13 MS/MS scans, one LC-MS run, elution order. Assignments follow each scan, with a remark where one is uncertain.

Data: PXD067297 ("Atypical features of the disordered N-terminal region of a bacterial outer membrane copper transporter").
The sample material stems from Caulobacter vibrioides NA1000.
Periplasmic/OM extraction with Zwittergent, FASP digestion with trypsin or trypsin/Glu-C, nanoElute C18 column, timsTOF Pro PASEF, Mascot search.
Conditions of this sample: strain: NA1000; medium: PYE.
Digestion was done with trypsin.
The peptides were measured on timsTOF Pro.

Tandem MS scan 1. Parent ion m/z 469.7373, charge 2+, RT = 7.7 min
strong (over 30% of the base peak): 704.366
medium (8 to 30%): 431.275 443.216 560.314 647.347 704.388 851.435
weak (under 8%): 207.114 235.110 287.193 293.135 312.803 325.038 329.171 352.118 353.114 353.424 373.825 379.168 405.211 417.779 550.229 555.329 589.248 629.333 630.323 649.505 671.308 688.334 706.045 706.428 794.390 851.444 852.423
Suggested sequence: SFGSEQKR (99%)
PTMs: none | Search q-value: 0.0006 | Measured neutral mass: 937.460 Da
Interpreted peaks:
a2 207.11
b2 235.11
b4 379.17
y3 431.28
y4 560.31
y5-H2O 629.33
y5-NH3 630.32
y5 647.35
y6 704.37
y7 851.44

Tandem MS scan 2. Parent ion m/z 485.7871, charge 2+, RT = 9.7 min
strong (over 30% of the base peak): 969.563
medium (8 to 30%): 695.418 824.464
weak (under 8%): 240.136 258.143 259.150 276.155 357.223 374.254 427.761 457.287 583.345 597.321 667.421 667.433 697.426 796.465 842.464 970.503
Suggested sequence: RTVQPIEK (65%)
Measured neutral mass: 969.560 Da
Interpreted peaks:
y2-H2O 258.14
y2 276.16
b3 357.22
y5-NH3 597.32
a6 667.42
b6 695.42
y7-H2O 796.47
b7 824.46

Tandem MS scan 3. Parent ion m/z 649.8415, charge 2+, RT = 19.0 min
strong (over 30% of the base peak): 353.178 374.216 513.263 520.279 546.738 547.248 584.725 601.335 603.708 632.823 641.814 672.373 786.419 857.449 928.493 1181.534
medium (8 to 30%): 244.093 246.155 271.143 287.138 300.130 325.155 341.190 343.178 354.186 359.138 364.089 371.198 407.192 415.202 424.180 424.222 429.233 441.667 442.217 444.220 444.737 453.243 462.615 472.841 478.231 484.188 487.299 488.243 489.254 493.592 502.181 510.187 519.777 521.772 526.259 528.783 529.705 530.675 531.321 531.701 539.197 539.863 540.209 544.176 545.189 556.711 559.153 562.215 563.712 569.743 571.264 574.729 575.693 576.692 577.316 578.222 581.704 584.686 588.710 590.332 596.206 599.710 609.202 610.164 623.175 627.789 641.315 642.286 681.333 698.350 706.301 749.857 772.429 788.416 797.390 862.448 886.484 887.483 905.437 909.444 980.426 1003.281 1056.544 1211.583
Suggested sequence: Q(deam)LQAANANIGAAR (99%)
PTMs: deamidation on Q1 | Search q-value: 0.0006 | Measured neutral mass: 1297.668 Da
Interpreted peaks:
y2 246.16
int. NAN 300.13
b3-H2O 353.18
b3 371.20
y4 374.22
b4-H2O 424.22
y9^2 429.23
y5 487.30
b5 513.26
y11^2 528.78
y6 601.34
y7 672.37
b7-NH3 681.33
b7 698.35
y8 786.42
y9 857.45
y10 928.49
y11 1056.54

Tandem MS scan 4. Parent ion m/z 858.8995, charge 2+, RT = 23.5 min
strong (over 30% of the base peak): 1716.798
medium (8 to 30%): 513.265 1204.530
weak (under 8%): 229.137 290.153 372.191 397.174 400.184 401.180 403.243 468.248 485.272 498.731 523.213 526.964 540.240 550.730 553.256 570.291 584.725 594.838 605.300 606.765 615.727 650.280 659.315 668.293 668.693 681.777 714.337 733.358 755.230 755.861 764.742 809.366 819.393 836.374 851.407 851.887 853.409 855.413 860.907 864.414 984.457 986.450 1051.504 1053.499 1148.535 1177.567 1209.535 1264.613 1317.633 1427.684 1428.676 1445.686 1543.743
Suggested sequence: GDVQIGYMK(cam)QSYDR (75%)
Measured neutral mass: 1715.784 Da
Interpreted peaks:
b4 400.18
a5 485.27
b5 513.27
y4-NH3 523.21
y4 540.24
b6-NH3 553.26
b6 570.29
y5-H2O 650.28
y10^2 659.32
y5 668.29
b12^2 714.34
b7 733.36
y6-NH3 836.37
y6 853.41
y7 984.46
b10 1177.57
y9 1204.53
b11 1264.61
y10 1317.63
b12 1427.68
y11-NH3 1428.68
y11 1445.69
p 1716.80

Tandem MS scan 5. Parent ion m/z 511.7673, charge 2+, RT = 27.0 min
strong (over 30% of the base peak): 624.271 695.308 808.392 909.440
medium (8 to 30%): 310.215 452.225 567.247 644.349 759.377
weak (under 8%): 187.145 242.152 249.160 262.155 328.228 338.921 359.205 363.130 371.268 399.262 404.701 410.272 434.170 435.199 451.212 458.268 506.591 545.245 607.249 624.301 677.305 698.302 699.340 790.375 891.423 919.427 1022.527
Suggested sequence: ITLAGDW(kyn)SR (90%)
PTMs: oxidation to kynurenine on W7 | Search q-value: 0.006 | Measured neutral mass: 1021.520 Da
Interpreted peaks:
a2 187.15
b3-H2O 310.22
b3 328.23
int. GDW(kyn) 363.13
b4 399.26
y7^2 404.70
y3-NH3 435.20
y3 452.23
y4 567.25
y5-NH3 607.25
y5 624.27
y6-H2O 677.31
y6 695.31
y7-H2O 790.38
y7 808.39
y8-H2O 891.42
y8 909.44
p 1022.53

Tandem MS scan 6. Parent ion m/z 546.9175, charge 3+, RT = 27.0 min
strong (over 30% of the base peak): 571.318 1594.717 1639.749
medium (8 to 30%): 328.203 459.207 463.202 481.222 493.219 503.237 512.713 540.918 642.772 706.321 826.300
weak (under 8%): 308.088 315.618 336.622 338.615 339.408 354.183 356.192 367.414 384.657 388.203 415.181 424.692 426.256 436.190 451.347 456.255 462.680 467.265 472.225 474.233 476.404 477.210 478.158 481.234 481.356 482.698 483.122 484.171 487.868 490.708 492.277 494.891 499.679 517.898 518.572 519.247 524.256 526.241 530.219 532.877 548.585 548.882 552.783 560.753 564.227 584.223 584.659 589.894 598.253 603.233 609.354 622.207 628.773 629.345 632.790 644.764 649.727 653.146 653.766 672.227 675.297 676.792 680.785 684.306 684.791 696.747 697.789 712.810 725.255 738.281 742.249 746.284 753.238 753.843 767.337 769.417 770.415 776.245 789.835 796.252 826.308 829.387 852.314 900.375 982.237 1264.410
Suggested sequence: AGVQYDPTPTPEIGR plus a calcium ion in place of two protons (+37.947 Da), site not determined (40%)
Measured neutral mass: 1637.731 Da
Interpreted peaks:
b4 356.19
y4-H2O 456.26
p-H2O^3 540.92
y10^2 560.75
y5 571.32
b6 672.23
y12-NH3^2 697.79
y7 769.42
b8-H2O 852.31

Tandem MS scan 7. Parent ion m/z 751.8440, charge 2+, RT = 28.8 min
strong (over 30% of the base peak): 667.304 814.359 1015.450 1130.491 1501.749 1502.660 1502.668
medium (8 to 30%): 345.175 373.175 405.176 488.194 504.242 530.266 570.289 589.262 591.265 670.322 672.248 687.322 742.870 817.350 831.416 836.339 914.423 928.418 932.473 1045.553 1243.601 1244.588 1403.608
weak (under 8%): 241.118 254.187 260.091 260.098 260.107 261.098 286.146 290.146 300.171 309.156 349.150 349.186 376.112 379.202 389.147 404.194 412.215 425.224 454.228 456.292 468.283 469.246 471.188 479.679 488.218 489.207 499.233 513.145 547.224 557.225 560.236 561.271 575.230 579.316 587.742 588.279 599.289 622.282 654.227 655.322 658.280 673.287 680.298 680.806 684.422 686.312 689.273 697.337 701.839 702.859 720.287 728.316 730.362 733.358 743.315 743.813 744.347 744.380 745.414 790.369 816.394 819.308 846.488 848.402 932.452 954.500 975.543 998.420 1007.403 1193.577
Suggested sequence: VC(cam)IDTVESGYMTK (55%) or VC(cam)IDTVESGFM(ox)TK (45%)
Measured neutral mass: 1501.673 Da
Interpreted peaks under the best match:
b2 260.11
y3 379.20
b4 488.22
y9-H2O^2 499.23
a5 561.27
b5 589.26
y5 599.29
b6-H2O 670.32
y6 686.31
y8 914.42
y10 1130.49
y11 1243.60
y12 1403.61

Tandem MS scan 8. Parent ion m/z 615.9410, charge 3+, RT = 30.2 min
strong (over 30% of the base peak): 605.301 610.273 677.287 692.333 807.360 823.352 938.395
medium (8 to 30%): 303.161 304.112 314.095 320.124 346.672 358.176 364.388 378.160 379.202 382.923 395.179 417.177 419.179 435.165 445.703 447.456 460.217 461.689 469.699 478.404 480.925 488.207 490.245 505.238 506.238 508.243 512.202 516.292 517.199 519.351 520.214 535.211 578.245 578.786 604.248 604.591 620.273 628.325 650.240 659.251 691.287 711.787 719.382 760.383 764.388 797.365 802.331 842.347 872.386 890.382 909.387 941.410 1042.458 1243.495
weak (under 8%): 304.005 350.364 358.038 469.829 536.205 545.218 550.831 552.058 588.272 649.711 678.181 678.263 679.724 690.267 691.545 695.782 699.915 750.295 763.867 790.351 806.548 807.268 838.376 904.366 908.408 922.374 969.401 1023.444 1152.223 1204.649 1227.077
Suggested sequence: KNDFDGFNTDSPEFGR (99%)
PTMs: none | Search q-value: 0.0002 | Measured neutral mass: 1844.801 Da
Interpreted peaks:
int. TDS 304.11
int. FDG 320.12
y6^2 346.67
b3 358.18
y3 379.20
y7-H2O^2 395.18
y8-H2O^2 445.70
b8^2 469.70
b4-NH3 488.21
y4-H2O 490.25
b4 505.24
y4 508.24
y5-NH3 588.27
y5 605.30
b5 620.27
b6 677.29
y6 692.33
y14^2 802.33
y7 807.36
y8 908.41
b8 938.40

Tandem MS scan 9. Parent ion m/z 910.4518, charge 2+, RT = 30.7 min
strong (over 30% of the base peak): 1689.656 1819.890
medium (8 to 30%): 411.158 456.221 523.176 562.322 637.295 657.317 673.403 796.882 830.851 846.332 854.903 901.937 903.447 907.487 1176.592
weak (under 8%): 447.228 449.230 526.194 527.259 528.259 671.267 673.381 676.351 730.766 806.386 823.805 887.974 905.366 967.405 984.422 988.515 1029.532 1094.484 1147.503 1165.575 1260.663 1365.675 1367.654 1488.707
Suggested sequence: NINNAQEEAYLINASR (99%)
PTMs: none | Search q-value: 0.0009 | Measured neutral mass: 1818.889 Da
Interpreted peaks:
y4 447.23
b4 456.22
b5 527.26
b6-H2O 637.30
y6 673.40
y14^2 796.88
p-NH3^2 901.94
y8 907.49
b9-NH3 967.41
b9 984.42
b10 1147.50
y10 1165.58
p 1819.89

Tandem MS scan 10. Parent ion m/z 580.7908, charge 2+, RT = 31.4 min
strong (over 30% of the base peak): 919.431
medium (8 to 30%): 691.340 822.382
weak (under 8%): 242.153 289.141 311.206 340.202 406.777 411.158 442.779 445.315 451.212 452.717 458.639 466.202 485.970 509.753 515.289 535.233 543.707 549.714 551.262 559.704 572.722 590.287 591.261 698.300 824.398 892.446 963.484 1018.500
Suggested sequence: AAVPMTFD(-h2o)AAGK (30%)
Measured neutral mass: 1159.567 Da
Interpreted peaks:
b3 242.15
y9-H2O^2 451.21
y10^2 509.75
y6 590.29
y7 691.34
y8 822.38
y9 919.43
y10 1018.50

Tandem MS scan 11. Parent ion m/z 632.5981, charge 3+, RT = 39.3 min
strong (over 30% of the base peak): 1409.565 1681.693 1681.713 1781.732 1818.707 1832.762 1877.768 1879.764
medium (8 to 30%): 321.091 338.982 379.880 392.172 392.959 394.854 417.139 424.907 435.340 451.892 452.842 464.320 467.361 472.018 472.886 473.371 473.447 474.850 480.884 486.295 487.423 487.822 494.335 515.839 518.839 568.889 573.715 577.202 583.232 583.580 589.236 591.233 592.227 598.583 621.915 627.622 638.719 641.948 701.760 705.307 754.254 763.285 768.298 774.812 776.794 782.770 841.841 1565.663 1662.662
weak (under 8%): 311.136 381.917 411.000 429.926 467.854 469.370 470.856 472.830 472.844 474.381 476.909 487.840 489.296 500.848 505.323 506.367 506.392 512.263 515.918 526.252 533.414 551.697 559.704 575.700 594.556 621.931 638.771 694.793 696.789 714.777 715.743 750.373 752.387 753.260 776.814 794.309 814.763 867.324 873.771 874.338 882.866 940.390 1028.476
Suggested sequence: unidentified
Measured neutral mass: 1894.772 Da

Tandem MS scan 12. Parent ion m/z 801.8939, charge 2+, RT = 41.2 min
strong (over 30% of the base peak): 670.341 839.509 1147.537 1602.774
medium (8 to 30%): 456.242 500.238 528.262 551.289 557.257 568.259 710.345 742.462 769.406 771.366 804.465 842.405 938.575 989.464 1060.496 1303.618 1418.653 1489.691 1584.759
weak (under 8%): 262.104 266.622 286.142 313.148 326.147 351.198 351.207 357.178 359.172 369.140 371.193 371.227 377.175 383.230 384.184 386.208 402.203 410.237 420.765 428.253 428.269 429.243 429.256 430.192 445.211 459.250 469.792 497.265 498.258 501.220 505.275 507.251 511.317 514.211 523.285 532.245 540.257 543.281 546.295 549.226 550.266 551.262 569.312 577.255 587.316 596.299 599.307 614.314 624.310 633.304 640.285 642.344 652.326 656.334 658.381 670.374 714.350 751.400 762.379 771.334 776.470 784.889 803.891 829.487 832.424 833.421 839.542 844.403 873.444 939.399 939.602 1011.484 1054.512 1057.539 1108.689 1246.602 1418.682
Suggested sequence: IAN(deam)GVSAFAGYAEGFK (99%)
PTMs: deamidation on N3 | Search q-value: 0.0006 | Measured neutral mass: 1601.773 Da
Interpreted peaks:
y3 351.21
b4 357.18
a5 428.25
b5 456.24
b6 543.28
y5 551.29
b7-H2O 596.30
b7 614.31
y13^2 652.33
y6 714.35
y7 771.37
b9 832.42
y8 842.41
y9 989.46
y10 1060.50
y11 1147.54
y12 1246.60
y13 1303.62
y14 1418.65
y15 1489.69
p 1602.77

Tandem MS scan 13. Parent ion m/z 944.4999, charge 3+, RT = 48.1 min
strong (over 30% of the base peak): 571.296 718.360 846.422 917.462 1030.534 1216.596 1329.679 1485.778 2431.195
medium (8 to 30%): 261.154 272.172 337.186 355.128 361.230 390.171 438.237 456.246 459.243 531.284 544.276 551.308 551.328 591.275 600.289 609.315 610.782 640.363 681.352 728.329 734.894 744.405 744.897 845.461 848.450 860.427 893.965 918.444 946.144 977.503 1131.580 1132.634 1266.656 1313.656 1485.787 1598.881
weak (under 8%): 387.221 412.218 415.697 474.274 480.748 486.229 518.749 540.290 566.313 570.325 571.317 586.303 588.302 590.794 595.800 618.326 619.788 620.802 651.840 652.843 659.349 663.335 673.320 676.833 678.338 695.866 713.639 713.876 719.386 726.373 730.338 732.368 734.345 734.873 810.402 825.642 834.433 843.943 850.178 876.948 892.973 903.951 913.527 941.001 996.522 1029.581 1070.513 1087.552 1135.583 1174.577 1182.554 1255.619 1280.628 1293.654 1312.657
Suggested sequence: RDPLANLDFVARGTGPSGGLYIAGSAPR selected as M+3 (50%)
Measured neutral mass: 2830.478 Da (M+3 peak)
Interpreted peaks:
y2 272.17
y4-H2O 412.22
y9^2 474.27
y11^2 531.28
y6-H2O 540.29
b10^2 571.30
y14^2 651.84
y8 834.43
y19^2 893.97
b18-H2O^2 903.95
y12-NH3 1131.58